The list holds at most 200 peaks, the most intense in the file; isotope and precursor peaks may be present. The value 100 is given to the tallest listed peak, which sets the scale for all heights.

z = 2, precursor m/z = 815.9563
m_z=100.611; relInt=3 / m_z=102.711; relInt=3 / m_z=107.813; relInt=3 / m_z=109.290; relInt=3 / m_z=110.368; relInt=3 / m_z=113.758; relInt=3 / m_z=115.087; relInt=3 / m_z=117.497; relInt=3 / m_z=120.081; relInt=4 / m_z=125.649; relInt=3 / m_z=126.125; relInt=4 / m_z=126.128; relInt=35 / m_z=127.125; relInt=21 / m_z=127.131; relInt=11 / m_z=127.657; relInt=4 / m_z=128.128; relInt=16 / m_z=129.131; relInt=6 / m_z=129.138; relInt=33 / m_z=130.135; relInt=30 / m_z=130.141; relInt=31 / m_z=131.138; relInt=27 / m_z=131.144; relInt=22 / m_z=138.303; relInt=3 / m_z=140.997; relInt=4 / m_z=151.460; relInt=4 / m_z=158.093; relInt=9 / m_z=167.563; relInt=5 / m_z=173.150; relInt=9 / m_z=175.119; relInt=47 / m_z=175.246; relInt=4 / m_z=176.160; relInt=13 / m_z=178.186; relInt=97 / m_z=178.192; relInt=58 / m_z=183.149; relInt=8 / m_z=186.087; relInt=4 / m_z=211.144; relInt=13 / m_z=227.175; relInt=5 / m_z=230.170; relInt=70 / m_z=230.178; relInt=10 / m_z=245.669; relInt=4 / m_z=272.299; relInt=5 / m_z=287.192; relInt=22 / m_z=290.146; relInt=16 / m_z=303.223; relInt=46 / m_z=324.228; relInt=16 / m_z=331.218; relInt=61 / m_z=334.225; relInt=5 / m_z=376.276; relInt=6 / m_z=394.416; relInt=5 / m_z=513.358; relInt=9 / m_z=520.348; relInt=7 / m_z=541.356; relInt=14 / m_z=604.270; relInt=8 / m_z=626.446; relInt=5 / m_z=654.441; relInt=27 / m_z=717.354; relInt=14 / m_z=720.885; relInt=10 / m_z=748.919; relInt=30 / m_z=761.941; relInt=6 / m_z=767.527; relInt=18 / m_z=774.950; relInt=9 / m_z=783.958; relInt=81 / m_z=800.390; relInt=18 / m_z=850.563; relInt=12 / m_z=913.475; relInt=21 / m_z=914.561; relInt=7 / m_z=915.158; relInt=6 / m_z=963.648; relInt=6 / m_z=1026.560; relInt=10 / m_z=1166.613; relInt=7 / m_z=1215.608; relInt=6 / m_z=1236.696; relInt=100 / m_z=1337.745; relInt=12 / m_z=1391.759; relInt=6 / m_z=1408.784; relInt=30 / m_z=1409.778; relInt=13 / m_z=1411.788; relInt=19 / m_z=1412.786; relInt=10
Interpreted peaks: 126.125 -> tag reporter, 126.128 -> tag reporter, 127.125 -> tag reporter, 127.131 -> tag reporter, 128.128 -> tag reporter, 129.131 -> tag reporter, 129.138 -> tag reporter, 130.135 -> tag reporter, 130.141 -> tag reporter, 131.138 -> tag reporter, 131.144 -> tag reporter, 158.093 -> y1-NH3, 175.119 -> y1, 230.170 -> whole tag, 290.146 -> y2, 303.223 -> a1, 324.228 -> internal-PLL, 331.218 -> b1, 513.358 -> a3, 541.356 -> b3, 604.270 -> y5, 626.446 -> a4, 654.441 -> b4, 717.354 -> y6, 767.527 -> b5, 783.958 -> p-CH4SO++, 800.390 -> y7-CH4SO, 850.563 -> b6-CH4SO, 913.475 -> y8-CH4SO, 914.561 -> b6, 963.648 -> b7-CH4SO, 1026.560 -> y9-CH4SO, 1236.696 -> y11-CH4SO
Match: [+229.1629]-TPLLLM[+15.9949]LGQEDR
Probability: 99%
Also possible: n/a
Mods: a TMT 6/10/11-plex tag on the N-terminus and oxidation on M6
Monoisotopic mass: 1629.8963 Da
Mass error: +1.1 ppm
Explained intensity: 64%
Cleavages seen: 8 of 11
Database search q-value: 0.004
Taxon: Homo sapiens
Order not fixed by the main ion series: P2-L3, G8-E10

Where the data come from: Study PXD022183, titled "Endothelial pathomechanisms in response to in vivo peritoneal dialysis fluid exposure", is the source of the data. Species of origin: Homo sapiens. The protein sample was treated with trypsin for digestion. The instrument was Q Exactive, and the fragmentation method was HCD.